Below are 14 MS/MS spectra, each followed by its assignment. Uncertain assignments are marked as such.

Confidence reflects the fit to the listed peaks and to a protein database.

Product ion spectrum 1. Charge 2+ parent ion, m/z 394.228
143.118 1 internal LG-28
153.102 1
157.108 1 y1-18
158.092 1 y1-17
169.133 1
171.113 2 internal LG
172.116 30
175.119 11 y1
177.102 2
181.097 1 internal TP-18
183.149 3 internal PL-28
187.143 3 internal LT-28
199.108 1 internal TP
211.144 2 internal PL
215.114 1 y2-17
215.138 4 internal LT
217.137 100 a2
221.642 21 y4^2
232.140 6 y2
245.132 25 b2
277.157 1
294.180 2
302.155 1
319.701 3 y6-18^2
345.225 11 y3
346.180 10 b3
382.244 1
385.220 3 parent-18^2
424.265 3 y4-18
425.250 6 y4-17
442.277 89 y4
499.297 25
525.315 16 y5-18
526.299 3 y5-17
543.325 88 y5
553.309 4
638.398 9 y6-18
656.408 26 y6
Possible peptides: {"MLTPLGR": "strong"}

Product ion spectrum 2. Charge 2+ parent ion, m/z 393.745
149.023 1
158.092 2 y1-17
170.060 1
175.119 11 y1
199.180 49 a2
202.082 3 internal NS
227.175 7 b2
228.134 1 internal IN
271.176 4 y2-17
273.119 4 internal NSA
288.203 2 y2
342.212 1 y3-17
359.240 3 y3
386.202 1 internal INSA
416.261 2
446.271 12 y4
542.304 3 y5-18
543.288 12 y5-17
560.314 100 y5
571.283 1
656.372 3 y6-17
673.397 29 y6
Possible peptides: {"IINSALR": "moderate", "ILNSALR": "very weak"}
Leucine and isoleucine cannot be told apart here.

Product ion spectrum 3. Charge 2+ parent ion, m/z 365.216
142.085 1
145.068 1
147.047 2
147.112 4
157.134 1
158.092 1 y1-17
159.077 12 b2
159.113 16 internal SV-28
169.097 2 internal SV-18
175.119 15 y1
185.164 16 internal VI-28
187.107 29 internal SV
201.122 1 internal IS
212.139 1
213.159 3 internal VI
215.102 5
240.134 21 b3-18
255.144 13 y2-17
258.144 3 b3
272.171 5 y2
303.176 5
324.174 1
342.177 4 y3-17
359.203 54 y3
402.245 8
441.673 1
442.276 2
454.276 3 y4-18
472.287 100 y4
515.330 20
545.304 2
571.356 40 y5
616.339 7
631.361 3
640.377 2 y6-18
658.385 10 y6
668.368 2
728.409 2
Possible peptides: {"ASVISPR": "strong"}

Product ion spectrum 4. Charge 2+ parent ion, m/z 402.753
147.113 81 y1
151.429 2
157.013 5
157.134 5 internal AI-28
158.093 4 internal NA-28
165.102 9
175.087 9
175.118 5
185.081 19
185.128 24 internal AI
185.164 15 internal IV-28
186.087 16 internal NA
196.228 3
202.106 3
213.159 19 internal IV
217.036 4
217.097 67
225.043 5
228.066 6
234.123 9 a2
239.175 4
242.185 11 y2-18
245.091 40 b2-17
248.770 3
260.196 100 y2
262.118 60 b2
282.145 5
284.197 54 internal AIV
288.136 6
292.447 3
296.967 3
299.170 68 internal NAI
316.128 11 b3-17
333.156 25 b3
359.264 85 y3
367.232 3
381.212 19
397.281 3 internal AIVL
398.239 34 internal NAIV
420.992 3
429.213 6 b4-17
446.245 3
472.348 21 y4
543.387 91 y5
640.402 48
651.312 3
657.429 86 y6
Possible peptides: {"FNAIVLK": "strong"}

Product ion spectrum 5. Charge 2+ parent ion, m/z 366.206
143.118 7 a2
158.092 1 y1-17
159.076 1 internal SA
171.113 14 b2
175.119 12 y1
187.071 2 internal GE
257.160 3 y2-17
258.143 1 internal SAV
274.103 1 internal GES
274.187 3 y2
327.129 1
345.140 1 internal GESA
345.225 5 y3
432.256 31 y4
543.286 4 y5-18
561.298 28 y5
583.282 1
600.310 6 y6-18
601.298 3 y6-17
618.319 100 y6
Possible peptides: {"LGESAVR": "very strong"}

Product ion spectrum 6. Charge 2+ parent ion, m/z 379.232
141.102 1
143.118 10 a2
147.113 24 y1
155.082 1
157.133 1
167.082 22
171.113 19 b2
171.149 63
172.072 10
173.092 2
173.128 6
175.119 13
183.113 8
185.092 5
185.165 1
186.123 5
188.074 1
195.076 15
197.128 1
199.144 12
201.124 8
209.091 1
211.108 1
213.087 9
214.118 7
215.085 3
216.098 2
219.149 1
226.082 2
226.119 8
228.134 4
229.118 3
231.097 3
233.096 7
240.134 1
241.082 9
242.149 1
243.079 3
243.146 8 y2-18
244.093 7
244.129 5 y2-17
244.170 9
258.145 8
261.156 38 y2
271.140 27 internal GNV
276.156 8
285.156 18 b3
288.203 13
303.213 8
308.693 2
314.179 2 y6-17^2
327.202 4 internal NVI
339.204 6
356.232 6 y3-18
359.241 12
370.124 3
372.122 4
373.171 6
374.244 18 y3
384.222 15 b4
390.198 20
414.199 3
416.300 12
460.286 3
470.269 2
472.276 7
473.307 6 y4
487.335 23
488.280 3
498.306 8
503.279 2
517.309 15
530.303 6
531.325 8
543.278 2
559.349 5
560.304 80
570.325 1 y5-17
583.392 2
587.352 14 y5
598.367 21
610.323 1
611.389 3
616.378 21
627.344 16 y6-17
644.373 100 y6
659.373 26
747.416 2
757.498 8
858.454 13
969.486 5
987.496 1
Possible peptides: {"IGNVINK": "strong"}

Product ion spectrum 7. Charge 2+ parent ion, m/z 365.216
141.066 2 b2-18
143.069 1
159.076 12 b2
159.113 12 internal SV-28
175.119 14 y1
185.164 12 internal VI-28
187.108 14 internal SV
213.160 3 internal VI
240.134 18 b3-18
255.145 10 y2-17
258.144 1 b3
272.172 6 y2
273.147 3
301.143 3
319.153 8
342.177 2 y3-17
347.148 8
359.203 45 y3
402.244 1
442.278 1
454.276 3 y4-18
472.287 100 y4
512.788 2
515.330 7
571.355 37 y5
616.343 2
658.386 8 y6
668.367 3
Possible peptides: {"ASVISPR": "strong"}

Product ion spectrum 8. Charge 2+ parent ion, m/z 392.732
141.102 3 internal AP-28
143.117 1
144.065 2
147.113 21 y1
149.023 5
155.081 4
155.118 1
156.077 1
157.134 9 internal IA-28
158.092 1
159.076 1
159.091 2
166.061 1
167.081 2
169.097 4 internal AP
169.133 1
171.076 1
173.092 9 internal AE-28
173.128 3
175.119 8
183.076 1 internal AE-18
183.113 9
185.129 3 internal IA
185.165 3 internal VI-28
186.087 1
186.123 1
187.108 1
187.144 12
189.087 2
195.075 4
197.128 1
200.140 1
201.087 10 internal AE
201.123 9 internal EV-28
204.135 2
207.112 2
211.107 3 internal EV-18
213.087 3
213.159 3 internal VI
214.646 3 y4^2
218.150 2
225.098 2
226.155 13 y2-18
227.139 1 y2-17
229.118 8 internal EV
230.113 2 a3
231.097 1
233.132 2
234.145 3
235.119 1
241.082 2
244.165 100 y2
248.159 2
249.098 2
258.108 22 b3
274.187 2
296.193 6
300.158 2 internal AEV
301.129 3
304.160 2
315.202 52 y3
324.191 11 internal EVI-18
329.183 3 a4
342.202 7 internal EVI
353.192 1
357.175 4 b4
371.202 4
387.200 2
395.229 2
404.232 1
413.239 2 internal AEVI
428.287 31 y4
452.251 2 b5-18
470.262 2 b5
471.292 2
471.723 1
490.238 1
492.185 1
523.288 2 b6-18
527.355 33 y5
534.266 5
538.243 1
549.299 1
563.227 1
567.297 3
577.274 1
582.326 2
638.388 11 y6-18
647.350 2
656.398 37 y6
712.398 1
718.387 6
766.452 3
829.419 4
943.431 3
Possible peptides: {"GAEVIAPK": "strong"}

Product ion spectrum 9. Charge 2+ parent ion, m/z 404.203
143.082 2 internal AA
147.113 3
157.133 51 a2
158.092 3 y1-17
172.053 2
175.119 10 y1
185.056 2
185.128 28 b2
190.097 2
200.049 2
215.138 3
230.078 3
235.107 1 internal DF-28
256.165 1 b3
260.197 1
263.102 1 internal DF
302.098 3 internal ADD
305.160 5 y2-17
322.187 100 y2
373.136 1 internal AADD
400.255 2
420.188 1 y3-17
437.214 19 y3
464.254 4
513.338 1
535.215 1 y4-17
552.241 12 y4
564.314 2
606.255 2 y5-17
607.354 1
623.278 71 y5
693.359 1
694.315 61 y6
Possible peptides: {"LAADDFR": "very strong"}

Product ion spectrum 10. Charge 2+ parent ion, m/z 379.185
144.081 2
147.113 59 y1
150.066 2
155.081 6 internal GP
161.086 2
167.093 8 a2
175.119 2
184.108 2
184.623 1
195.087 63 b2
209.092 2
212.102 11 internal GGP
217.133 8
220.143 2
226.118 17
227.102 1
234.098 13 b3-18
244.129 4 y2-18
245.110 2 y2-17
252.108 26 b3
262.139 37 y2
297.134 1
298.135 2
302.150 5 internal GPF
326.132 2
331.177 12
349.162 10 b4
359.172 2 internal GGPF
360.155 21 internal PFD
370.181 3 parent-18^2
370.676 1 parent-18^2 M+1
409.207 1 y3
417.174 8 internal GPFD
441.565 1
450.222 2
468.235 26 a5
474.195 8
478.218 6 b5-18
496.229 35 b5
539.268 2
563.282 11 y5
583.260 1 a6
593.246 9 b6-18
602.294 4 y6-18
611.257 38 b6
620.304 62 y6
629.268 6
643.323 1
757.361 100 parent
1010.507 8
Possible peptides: {"HGGPFDK": "strong"}

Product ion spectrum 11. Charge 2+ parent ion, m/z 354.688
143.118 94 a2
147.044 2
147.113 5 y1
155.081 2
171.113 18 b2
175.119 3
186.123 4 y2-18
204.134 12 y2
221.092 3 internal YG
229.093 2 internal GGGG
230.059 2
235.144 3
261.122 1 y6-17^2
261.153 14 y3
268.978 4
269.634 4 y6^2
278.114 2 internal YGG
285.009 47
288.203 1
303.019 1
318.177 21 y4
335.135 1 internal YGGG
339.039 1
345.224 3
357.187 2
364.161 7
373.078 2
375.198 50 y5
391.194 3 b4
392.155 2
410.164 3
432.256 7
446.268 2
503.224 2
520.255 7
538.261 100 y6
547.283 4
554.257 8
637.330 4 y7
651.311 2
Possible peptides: {"AVYGGGGK": "very strong"}

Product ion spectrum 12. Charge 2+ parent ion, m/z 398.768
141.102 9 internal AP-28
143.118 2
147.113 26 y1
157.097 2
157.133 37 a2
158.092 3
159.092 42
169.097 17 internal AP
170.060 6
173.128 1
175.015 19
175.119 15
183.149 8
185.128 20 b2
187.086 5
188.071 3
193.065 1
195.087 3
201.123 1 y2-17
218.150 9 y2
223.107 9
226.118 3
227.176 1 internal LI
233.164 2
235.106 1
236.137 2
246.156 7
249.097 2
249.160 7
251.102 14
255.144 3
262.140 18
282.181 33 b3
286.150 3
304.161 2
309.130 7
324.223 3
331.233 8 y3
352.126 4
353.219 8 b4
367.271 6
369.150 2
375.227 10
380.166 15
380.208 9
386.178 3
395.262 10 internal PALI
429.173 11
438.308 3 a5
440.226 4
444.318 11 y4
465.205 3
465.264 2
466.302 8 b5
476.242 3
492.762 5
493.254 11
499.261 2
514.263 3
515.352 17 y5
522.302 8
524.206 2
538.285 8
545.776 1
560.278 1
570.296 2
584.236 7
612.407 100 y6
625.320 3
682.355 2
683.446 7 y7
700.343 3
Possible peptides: {"IAPALIAK": "strong"}

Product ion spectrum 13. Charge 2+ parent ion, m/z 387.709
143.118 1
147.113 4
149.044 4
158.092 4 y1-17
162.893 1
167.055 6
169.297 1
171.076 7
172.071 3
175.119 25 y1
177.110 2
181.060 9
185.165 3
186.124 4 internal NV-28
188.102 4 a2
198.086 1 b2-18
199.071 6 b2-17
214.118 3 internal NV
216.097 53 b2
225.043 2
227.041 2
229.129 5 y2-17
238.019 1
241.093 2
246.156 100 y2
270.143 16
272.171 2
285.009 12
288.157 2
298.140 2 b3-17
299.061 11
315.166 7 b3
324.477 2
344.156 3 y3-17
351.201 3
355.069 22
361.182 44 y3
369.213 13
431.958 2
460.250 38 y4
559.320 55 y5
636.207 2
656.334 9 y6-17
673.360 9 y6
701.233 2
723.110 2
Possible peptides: {"TNVVDAR": "strong"}

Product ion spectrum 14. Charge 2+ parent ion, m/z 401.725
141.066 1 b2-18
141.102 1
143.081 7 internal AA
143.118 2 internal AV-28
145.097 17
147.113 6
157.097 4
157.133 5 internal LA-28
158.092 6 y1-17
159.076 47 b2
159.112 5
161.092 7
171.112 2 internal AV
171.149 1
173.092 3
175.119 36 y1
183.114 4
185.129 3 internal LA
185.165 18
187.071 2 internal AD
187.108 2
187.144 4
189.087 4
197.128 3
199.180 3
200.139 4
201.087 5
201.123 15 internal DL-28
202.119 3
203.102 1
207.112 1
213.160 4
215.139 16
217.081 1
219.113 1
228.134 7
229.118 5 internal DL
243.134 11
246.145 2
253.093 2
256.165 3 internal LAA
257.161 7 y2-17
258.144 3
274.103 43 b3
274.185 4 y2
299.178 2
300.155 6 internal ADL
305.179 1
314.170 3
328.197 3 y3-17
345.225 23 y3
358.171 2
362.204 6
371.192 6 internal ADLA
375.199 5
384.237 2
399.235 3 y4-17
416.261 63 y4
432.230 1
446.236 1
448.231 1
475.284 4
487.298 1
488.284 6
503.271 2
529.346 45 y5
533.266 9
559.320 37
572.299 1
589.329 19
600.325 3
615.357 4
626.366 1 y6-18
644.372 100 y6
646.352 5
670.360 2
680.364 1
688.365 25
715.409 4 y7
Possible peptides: {"SADLAAVR": "very strong"}

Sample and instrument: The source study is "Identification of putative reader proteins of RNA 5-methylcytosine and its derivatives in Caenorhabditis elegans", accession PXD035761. The sample was prepared from Caenorhabditis elegans. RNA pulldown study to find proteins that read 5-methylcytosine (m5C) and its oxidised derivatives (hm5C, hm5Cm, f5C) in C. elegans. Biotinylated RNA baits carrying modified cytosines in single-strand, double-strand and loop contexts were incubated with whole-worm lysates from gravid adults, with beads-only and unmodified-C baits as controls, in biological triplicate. Sample details: material: whole worm lysate, RNA bait pulldown; time: gravid adult; medium: NGM plates with E. coli HB101. Protease for the digest: trypsin. Spectra were acquired on Q Exactive. Multiply charged fragments may be listed at their singly charged m/z, since the data were charge-deconvoluted.